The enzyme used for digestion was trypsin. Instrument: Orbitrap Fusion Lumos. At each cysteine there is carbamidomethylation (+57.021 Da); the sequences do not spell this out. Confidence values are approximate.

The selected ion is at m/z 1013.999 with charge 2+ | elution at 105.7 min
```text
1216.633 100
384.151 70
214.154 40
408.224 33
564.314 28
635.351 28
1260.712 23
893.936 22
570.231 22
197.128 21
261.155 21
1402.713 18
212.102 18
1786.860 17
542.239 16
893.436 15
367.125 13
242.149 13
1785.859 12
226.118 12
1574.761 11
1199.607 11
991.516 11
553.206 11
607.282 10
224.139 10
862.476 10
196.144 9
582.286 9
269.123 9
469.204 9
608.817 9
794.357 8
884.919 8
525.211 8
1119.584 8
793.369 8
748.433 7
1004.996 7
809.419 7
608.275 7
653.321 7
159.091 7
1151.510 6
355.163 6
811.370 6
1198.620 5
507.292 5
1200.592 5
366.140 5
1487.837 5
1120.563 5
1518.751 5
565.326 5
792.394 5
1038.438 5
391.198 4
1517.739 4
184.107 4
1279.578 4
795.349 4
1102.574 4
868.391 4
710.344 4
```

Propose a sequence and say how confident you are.
QLPNGDWPQENIAGVFNK
Chance of being right: 0.99

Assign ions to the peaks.
imm(W)	159.091
int(PN-CO)	184.107
int(PN)	212.102
a2	214.154
b2-H2O	224.139
int(PQ)	226.118
b2	242.149
y2	261.155
int(PNG)	269.123
int(PQE)	355.163
int(PNGD)	384.151
y3-NH3	391.198
y3	408.224
int(PQEN)	469.204
y4	507.292
y5	564.314
int(PNGDW)	570.231
int(PQENI)	582.286
b6-H2O	607.282
b6-NH3	608.275
y11(2+)	608.817
y6	635.351
int(PQENIA)	653.321
y7	748.433
b7-H2O	793.369
b7-NH3	794.357
b7	811.370
y8	862.476
y16-NH3(2+)	884.919
y16(2+)	893.436
y16(2+) isotope	893.936
y9	991.516
parent-H2O(2+)	1004.996
y10	1119.584
y11-H2O	1198.620
y11-NH3	1199.607
y11	1216.633
b11	1279.578
y12	1402.713
y13	1517.739
y13 isotope	1518.751
y14	1574.761
y16	1785.859
y16 isotope	1786.860

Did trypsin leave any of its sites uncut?
None.

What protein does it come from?
Lanosterol synthase (LSS, P48449), residues 681 to 698.

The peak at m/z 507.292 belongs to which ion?
Ion: y4. m/z: 507.292. Corresponds to the last 4 residues (VFNK), charge 1+.

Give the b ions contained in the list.
b2, b7 and b11.